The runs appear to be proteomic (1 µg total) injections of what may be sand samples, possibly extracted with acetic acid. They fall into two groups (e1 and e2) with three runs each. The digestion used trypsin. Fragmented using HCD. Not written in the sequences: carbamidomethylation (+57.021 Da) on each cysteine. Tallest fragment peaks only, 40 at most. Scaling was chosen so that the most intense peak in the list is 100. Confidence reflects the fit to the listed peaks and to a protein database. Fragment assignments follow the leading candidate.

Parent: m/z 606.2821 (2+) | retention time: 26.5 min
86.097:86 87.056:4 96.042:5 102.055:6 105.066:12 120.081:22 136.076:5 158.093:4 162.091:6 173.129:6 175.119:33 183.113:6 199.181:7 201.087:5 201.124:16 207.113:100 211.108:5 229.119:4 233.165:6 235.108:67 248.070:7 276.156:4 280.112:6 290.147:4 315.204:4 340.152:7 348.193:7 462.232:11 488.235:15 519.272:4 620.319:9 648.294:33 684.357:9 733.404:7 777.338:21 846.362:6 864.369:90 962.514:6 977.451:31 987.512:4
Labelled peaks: 175.119 is y1 +R, 290.147 is y2 +D, 462.232 is y4 +TA, 648.294 is y6 +GE, 777.338 is y7 +E, 864.369 is y8 +S, 977.451 is y9 +I, 235.108 is b2 +SF, 348.193 is b3 +I, 158.093 is y1-NH3, 846.362 is y8-H2O, 207.113 is a2, 173.129 is IS-CO internal, 183.113 is IS-H2O internal, 201.124 is IS internal, 86.097 is imm L/I, 102.055 is imm E, 120.081 is imm F
Sequence: SFISEGETADR
Probability correct: 0.99
Chemical formula: C50H78N14O21; Calculated monoisotopic mass: 1210.5466 Da; Mass error: +2.5 ppm; Explained intensity: 80%; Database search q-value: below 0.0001